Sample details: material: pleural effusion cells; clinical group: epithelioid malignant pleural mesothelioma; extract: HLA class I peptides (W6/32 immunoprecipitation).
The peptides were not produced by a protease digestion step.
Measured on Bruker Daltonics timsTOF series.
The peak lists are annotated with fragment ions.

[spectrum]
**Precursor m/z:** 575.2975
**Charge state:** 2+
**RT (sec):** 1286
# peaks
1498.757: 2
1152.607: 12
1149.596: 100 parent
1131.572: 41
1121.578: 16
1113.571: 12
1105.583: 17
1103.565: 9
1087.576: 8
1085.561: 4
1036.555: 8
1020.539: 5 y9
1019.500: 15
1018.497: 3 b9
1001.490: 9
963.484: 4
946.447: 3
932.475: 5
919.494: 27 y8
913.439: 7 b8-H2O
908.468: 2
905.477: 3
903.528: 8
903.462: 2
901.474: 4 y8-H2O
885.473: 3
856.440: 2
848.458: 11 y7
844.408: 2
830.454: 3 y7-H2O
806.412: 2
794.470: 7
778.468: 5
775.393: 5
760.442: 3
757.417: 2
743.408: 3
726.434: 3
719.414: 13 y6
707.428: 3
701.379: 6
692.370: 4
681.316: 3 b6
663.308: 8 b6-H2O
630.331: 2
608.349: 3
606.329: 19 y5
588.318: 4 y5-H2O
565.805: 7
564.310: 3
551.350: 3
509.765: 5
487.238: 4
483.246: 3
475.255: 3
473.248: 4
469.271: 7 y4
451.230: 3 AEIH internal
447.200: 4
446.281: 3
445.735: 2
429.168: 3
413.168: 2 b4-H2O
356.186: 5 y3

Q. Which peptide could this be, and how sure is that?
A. ETAEIHLHSL (99%)

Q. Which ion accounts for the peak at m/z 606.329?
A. The peak at m/z 606.329 is assigned to y5, which represents the last 5 residues (HLHSL), charge 1+.

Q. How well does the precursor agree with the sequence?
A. The theoretical m/z is 575.2986, which gives an error of -1.9 ppm.